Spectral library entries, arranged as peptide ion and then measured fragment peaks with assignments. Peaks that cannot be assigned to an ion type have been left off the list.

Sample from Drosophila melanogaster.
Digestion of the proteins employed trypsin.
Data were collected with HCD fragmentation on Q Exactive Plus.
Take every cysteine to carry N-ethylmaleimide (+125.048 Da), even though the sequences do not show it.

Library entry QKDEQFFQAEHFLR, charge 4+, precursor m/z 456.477
175.1191 <43> y1
239.1505 <5> b2-H2O
240.1344 <21> b2-NH3
245.0769 <7> int DE
267.1493 <23> int FF-CO
276.1344 <33> int QF
286.6687 <39> y4^2
288.2030 <21> y2
295.1443 <9> int FF
342.1848 <13> y5-H2O^2
347.1714 <7> int FQA
351.1903 <7> y5^2
355.1608 <25> b3-NH3
373.1355 <5> int DEQ
386.7090 <28> y6^2
423.2025 <5> int QFF
435.2717 <55> y3
441.7329 <61> y7-H2O^2
442.2255 <100> y7-NH3^2
450.7378 <22> y7^2
452.2250 <10> prec-NH3^4
483.2211 <17> b4-H2O
484.2004 <14> b4-NH3
485.2111 <5> int AEHF
501.2304 <24> b4
524.2723 <79> y8^2
552.7558 <7> b9-H2O^2
572.3307 <58> y4
597.8069 <24> y9^2
598.3079 <24> y9^2 iso1
611.2794 <9> b5-H2O
612.2657 <14> b5-NH3
626.2898 <9> b10^2
653.3260 <11> y10-NH3^2
683.3625 <6> y5-H2O
701.3734 <47> y5
758.3456 <5> b6-H2O
759.3319 <13> b6-NH3
772.4102 <94> y6
883.4442 <11> y7-NH3
900.4690 <33> y7
1047.5387 <8> y8
Confidence in the match: 0.99

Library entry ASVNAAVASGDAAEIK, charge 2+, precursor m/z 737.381
129.1026 <30> y1-H2O
130.0864 <9> y1-NH3
147.1133 <20> y1
158.0927 <8> int NA-CO
159.0765 <11> b2
186.0875 <14> int NA
187.0719 <9> int DA
214.1189 <9> int VN
240.1344 <20> b3-H2O
242.1495 <7> int AAV
257.1245 <18> int NAA
258.1454 <7> b3
260.1968 <8> y2
283.1414 <5> int SVN-H2O
301.1505 <10> int SVN
354.1771 <12> b4-H2O
355.1617 <6> b4-NH3
356.1934 <11> int VNAA
372.1878 <13> b4
389.2395 <5> y3
425.2151 <29> b5-H2O
426.1980 <13> b5-NH3
443.2255 <16> b5
460.2760 <9> y4
496.2513 <16> b6-H2O
497.2380 <7> b6-NH3
514.2625 <13> b6
531.3146 <16> y5
595.3185 <11> b7-H2O
613.3285 <5> b7
703.3612 <24> y7
728.8668 <7> prec-NH3^2
790.3941 <49> y8
861.4311 <100> y9
960.5004 <71> y10
1031.5359 <68> y11
1102.5760 <22> y12
1216.6122 <17> y13
Confidence in the match: 0.99

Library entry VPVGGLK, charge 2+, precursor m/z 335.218
70.0659 <34> imm P
72.0816 <92> imm V
84.0814 <15> imm K-NH3
86.0971 <53> imm L/I
129.1025 <23> y1-H2O
130.0865 <7> y1-NH3
147.1130 <14> y1
169.1337 <15> a2
197.1286 <28> b2
285.6842 <100> y6^2
299.2076 <2> y3-H2O
311.1707 <1> int PVGG
317.2188 <2> y3
374.2399 <19> y4
424.2557 <4> int PVGGL
473.3084 <16> y5
570.3615 <36> y6
Confidence in the match: 0.98

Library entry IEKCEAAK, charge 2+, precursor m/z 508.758
84.0452 <5> imm E-H2O
84.0815 <30> imm K-NH3
86.0971 <100> imm L/I
102.0554 <12> imm E
129.1025 <60> y1-H2O
130.0863 <20> y1-NH3
147.1129 <27> y1
215.1393 <34> a2
240.1343 <6> int EK-H2O
243.1339 <27> b2
258.1452 <6> int EK
387.6938 <27> y6^2
429.1439 <8> int CEA
443.2094 <21> y7-H2O^2
452.2161 <10> y7^2
557.2418 <5> int KCEA
646.2865 <16> y5
774.3819 <48> y6
903.4263 <34> y7
Confidence in the match: 0.90

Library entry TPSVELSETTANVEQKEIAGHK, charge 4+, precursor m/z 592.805
171.1128 <13> a2
173.0923 <9> int TA
173.1287 <9> int LS-CO
185.0921 <15> int PS
185.1286 <23> int IA
187.1077 <9> int SV
199.1080 <17> b2
201.1237 <19> int LS
229.1185 <8> int VE
268.1293 <8> b3-H2O
341.1936 <8> y3
367.1979 <12> b4-H2O
385.2078 <9> b4
412.2310 <18> y4
413.2036 <19> int PSVE
496.2407 <13> b5-H2O
511.2755 <13> y9-H2O^2
514.2518 <49> b5
525.3151 <10> y5
526.2866 <10> int PSVEL
569.8149 <22> y10^2
581.2975 <17> y16^3
609.3247 <19> b6-H2O
618.3218 <8> y11-NH3^2
626.8365 <50> y11^2
627.3369 <65> b6
653.3479 <8> y12-H2O^2
654.3568 <21> y6
662.3547 <91> y12^2
696.3573 <35> b7-H2O
703.8734 <10> y13-H2O^2
704.3734 <13> y13-H2O^2 iso1
712.8788 <100> y13^2
714.3707 <18> b7
754.3985 <11> y14-H2O^2
754.8943 <11> y14-NH3^2
763.4027 <97> y14^2
782.4510 <9> y7
818.9172 <14> y15-H2O^2
825.4004 <21> b8-H2O
827.9240 <20> y15^2
843.4092 <19> b8
862.4346 <10> y16-H2O^2
871.4394 <14> y16^2
910.5184 <11> y8
926.4480 <11> b9-H2O
1039.5511 <23> y9
Confidence in the match: 0.98

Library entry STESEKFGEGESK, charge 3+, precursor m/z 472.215
102.0554 <30> imm E
120.0811 <44> imm F
129.1025 <86> y1-H2O
130.0865 <14> y1-NH3
147.1129 <29> y1
161.0922 <75> a2
171.0765 <34> b2-H2O
173.0924 <10> y3-H2O^2
187.0713 <7> int GE
189.0871 <64> b2
199.0713 <4> int ES-H2O
203.1027 <11> int TE-CO
213.0876 <4> int TE-H2O
216.1345 <8> y2-H2O
217.0822 <11> int ES
231.0981 <8> int TE
234.1450 <58> y2
240.1347 <15> int EK-H2O
258.1453 <6> int EK
300.1193 <15> b3-H2O
345.1763 <4> y3-H2O
377.1749 <4> y7^2
420.2092 <20> y4
441.2197 <16> y8^2
466.2136 <28> prec-H2O^3
496.7396 <5> y9-H2O^2
505.7455 <6> y9^2
604.7751 <61> y11-H2O^2
613.7807 <100> y11^2
664.3038 <22> y12^2
753.3403 <36> y7
881.4368 <12> y8
1010.4889 <4> y9
Confidence in the match: 0.99